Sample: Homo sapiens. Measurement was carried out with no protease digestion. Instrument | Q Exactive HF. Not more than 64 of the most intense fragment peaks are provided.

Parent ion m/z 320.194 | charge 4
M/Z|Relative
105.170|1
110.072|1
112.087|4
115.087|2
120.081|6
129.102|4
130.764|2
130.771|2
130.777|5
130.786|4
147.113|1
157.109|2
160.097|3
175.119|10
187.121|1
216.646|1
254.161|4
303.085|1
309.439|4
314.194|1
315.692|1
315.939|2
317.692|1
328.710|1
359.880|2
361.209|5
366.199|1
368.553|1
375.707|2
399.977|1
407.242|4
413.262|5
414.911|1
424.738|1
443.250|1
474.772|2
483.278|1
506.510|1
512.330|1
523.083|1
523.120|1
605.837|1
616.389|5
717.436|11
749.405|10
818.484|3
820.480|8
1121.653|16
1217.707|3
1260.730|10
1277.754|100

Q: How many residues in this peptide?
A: Its length is 10 residues.

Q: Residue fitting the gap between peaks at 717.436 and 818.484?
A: Difference 101.048, in line with threonine (T) (residue mass 101.048).

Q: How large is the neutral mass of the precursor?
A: 1276.747 Da, from (m/z − 1.00728) × 4.

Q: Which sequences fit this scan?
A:
#1 RRFTTSVVRR (prob. 99%)

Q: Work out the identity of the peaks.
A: parent 1277.754, y9 1121.653, y6 717.436, y1 175.119, b6 749.405, Imm-F 120.081, y5 616.389, y3-NH3 413.262, Imm-R-NH3 112.087, y7 818.484, b2++ 157.109, parent-NH3++++ 315.939, y2-NH3 314.194, b9+++ 368.553, b3-NH3 443.250, b7++ 424.738, parent-H2O++++ 315.692, y8++ 483.278, b6-H2O++ 366.199, y4-NH3 512.330